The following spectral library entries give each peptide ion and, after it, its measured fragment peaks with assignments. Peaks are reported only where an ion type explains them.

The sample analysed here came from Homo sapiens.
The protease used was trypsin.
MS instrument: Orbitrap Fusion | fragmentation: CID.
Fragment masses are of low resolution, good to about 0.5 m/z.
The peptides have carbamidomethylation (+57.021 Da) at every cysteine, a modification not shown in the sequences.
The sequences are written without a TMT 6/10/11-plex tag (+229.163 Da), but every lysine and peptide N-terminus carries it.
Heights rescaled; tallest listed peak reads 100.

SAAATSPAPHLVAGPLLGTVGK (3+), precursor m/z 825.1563
'433.37' '23' (y2)
'561.06' '52' (b10++)
'617.56' '63' (b11++)
'633.43' '9' (y4)
'666.84' '60' (b12++)
'690.50' '45' (y5)
'691.49' '14' (y5 M+1)
'702.63' '100' (b13++)
'718.43' '8' (b6)
'731.10' '84' (b14++)
'779.42' '10' (b15++)
'794.69' '21' (y14++)
'803.70' '16' (y6)
'836.21' '37' (b16++)
'878.66' '9' (y16++)
'886.57' '20' (b8)
'887.56' '9' (b8 M+1)
'892.75' '73' (b17++)
'916.57' '8' (y7)
'921.29' '30' (b18++)
'971.62' '17' (b19++)
'1012.28' '25' (b20-H2O++)
'1013.67' '54' (y8)
'1014.74' '26' (y8 M+1)
'1021.09' '16' (b20++)
'1052.73' '5' (y9-H2O)
'1070.73' '50' (y9)
'1071.75' '30' (y9 M+1)
'1141.74' '41' (y10)
'1142.72' '17' (y10 M+1)
'1240.82' '15' (y11)
'1241.76' '11' (y11 M+1)
Estimated confidence: 99%

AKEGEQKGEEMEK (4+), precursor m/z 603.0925
'376.32' '26' (y1)
'394.31' '34' (b3++)
'505.53' '18' (y2)
'506.34' '7' (y2 M+1)
'549.08' '87' (b9+++)
'551.62' '14' (b6++)
'592.10' '100' (b10+++)
'636.24' '56' (y3)
'718.84' '27' (y8++)
'765.47' '24' (y4)
'812.08' '46' (y10++)
'951.50' '14' (y6)
Estimated confidence: 99%